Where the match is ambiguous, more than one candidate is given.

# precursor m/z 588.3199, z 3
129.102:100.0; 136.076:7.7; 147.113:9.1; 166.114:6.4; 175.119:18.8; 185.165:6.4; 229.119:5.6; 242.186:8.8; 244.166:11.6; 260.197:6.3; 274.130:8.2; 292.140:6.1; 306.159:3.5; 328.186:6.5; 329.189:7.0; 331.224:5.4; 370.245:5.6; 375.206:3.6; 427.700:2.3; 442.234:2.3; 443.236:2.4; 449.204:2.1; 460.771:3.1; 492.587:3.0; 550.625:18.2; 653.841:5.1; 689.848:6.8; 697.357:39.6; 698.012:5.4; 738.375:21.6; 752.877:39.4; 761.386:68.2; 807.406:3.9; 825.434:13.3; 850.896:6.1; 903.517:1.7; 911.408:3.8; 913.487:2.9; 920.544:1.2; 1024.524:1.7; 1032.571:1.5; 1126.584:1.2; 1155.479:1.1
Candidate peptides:
* IKQSEQELAYLERR (99%)
Mods: none | Chemical formula: C76H127N23O25 | Theoretical neutral mass: 1761.9373 Da | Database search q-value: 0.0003 | Protein's organism: Mus musculus | Measured neutral mass: 1761.938 Da | Order not fixed by the main ion series: E5-E7, L8-E12
Explained peaks: 175.12 = y1, 331.22 = y2, 166.11 = y2++, 460.77 = y7++, 653.84 = y10++, 697.36 = y11++, 761.39 = y12++, 825.43 = y13++, 550.63 = y13+++, 242.19 = b2, 370.25 = b3, 443.24 = y3-NH3, 752.88 = y12-NH3++, 136.08 = imm(Y)

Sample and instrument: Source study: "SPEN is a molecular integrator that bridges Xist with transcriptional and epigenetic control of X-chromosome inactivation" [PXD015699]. The sample material stems from Mus musculus. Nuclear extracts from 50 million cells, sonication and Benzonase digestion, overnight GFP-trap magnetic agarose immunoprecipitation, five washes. Sample details: material: nuclear extract; extract: GFP-trap immunoprecipitate. The peptides come from proteins digested with trypsin. Fragmentation by HCD; spectra measured on Q Exactive HF-X.